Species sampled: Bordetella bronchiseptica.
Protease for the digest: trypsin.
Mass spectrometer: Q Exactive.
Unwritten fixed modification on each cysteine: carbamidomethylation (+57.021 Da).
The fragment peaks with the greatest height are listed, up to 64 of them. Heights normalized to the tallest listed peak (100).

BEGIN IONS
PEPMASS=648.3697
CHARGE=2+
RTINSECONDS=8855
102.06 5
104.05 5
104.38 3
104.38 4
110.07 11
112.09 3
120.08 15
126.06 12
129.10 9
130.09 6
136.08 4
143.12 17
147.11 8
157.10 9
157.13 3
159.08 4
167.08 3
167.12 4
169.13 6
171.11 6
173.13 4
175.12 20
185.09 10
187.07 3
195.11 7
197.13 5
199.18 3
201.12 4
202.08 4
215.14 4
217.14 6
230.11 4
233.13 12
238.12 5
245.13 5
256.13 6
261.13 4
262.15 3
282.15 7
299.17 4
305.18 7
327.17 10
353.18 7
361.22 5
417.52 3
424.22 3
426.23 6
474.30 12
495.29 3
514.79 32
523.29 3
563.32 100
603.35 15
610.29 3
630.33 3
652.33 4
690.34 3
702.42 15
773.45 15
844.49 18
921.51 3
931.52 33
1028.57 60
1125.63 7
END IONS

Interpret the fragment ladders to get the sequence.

Precursor: m/z 648.3697; charge: 2+; neutral mass: 1294.725 Da.

The y ions, taken from the C-terminus, build up from water plus a proton (19.018):
y1 175.12: +156.10 = R
y2 262.15: +87.03 = S
y3 361.22: +99.07 = V
y4 474.30: +113.08 = L/I
y5 603.35: +129.05 = E
y6 702.42: +99.07 = V
y7 773.45: +71.03 = A
y8 844.49: +71.04 = A
y9 931.52: +87.03 = S
y10 1028.57: +97.05 = P
y11 1125.63: +97.06 = P
The whole peptide (MH+) lies 170.10 above the last y ion, matching possibly A + V, or G + L/I (order not shown)

The b series goes from the N-terminus, and its starting value is a proton (1.007):
b2 171.11: +170.10 = possibly A + V, or G + L/I (order not shown)
b? 523.29: +352.18 = a stretch of undetermined residues

Together the steps give [170.10]PPSAAVELVSR, with each open stretch written as its mass. Mass does not tell L from I, so L stands for either.

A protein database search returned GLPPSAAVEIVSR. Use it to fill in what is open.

170.10: GL, 170.106 by calculation
The peptide's calculated mass is 1294.725 Da.

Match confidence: 99%
Peaks accounted for: 563.32 y11++, 1028.57 y10+, 931.52 y9+, 514.79 y10++, 175.12 y1+, 844.49 y8+, 143.12 a2+, 773.45 y7+, 702.42 y6+, 603.35 y5+, 474.30 y4+, 185.09 internal PS, 327.17 internal PSAA, 157.10 internal PS-CO, 195.11 internal PP, 1125.63 y11+, 353.18 internal PPSA, 282.15 internal PPS, 256.13 internal PSA, 171.11 b2+, 426.23 internal PSAAV, 361.22 y3+, 245.13 y2-NH3+, 102.06 imm. E, 238.12 internal PSA-H2O, 230.11 internal SAA, 159.08 internal SA, 167.12 internal PP-CO, 112.09 imm. R-NH3, 167.08 internal PS-H2O, 424.22 internal PPSAA, 262.15 y2+, 523.29 b6+, 495.29 a6+